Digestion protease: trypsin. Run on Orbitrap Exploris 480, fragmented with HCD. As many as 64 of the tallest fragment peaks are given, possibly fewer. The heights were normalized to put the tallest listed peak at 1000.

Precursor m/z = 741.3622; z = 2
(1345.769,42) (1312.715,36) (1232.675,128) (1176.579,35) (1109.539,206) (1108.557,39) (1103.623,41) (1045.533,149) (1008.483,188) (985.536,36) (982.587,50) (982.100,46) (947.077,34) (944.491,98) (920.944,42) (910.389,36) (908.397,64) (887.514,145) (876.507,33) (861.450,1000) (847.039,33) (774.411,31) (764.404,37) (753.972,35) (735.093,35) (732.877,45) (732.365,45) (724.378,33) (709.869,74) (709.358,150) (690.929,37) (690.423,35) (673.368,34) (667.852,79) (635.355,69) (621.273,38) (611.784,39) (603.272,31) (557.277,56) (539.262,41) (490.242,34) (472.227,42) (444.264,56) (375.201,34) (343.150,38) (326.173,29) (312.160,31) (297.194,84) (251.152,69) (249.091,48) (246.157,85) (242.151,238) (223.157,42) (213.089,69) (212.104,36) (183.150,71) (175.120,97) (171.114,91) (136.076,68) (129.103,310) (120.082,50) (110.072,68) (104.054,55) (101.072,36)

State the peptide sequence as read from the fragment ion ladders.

Precursor at m/z 741.3622 and 2+, hence neutral mass 1480.710 Da.

The y ladder begins at 19.018 (water plus a proton) and is read from the C-terminus:
y1 175.120: +156.102 = R
y2 246.157: +71.037 = A
y3 375.201: +129.044 = E
y5 635.355: +260.154 = a gap, perhaps F + L/I
y6 764.404: +129.049 = E
y7 861.450: +97.046 = P
y8 1008.483: +147.033 = M(+15.99)
y9 1109.539: +101.056 = T
From: last y ion; to: whole peptide (MH+); difference: 372.18 = possibly W + W

Stepping through the b ions from the N-terminus, beginning from a proton (1.007):
b2 171.114: +170.107 = a gap, perhaps A + V, or G + L/I
b3 242.151: +71.037 = A
b? 621.273: +379.122 = an unread stretch

Across the two ladders, b 242.151 to the complement of y 1109.539: 131.03 = M

Partial sequence: {170.107}AMTM[Oxidation]PE{260.154}EAR.

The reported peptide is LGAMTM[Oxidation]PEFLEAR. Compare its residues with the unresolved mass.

Gap 170.107 -> LG (170.106)
Gap 260.154 -> FL (260.152)
Calculated mass 1480.705 Da; observed 1480.710 Da.

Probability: 0.99
Ion assignments: 104.054 immonium M, 120.082 immonium F, 171.114 b2, 175.120 y1, 242.151 b3, 246.157 y2, 249.091 int TM[Oxidation], 375.201 y3, 557.277 b6-64, 603.272 b6-18, 611.784 y10-18^2, 621.273 b6, 635.355 y5, 732.365 precursor-18^2, 764.404 y6, 861.450 y7, 944.491 y8-64, 1008.483 y8, 1045.533 y9-64, 1109.539 y9, 1176.579 y10-64